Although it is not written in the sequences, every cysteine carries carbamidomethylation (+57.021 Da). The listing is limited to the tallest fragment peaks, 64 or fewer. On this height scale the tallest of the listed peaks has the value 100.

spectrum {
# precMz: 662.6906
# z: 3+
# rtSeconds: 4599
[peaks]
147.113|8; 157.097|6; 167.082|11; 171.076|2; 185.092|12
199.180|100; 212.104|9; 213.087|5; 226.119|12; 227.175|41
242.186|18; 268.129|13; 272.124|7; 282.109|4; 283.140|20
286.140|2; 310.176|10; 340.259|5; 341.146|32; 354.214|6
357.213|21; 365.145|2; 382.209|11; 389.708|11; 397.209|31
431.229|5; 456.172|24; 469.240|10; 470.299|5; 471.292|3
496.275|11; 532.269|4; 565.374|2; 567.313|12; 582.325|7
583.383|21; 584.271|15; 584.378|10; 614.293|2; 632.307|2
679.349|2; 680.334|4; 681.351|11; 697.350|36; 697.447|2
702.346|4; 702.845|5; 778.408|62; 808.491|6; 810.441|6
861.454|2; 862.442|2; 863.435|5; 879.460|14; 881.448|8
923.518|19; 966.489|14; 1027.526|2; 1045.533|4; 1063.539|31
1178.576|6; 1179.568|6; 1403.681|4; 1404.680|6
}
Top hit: LILKDPQDPSTPNAVSYK [99%]
Elemental formula: C89H144N22O29
Mass error: +1.5 ppm
Share of listed intensity explained: 83%
Neutral mass: 1985.050 Da
Stretches of unproven order: K4-D5, P6-Q7
Fragment ions: 147.113: y1 | 157.097: internal-PS-CO | 167.082: internal-PS-H2O | 185.092: internal-PS | 199.180: a2 | 212.104: internal-PN | 213.087: internal-DP | 226.119: internal-PQ | 227.175: b2 | 242.186: internal-LK | 268.129: internal-PST-H2O | 283.140: internal-PNA | 286.140: internal-PST | 310.176: y2 | 340.259: b3 | 341.146: internal-DPQ | 357.213: internal-LKD | 382.209: internal-PNAV | 389.708: y7^2+ | 397.209: y3 | 431.229: y8-H2O^2+ | 456.172: internal-DPQD | 469.240: internal-KDPQ | 470.299: internal-ILKD | 496.275: y4 | 532.269: y10^2+ | 565.374: b5-H2O | 567.313: y5 | 583.383: b5 | 632.307: internal-PNAVSY | 681.351: y6 | 702.346: y13^2+ | 702.845: y13^2+ iso1 | 778.408: y7 | 808.491: b7 | 861.454: y8-H2O | 879.460: y8 | 923.518: b8 | 966.489: y9 | 1045.533: y10-H2O | 1063.539: y10 | 1178.576: y11 | 1403.681: y13 | 1404.680: y13 iso1

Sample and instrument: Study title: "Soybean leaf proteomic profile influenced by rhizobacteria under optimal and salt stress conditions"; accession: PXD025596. organism=Glycine max. Recorded for this sample: material: leaf; setting: growth chamber, vermiculite; time: 28 days after planting. Proteolysis: trypsin. Instrument = Q Exactive HF.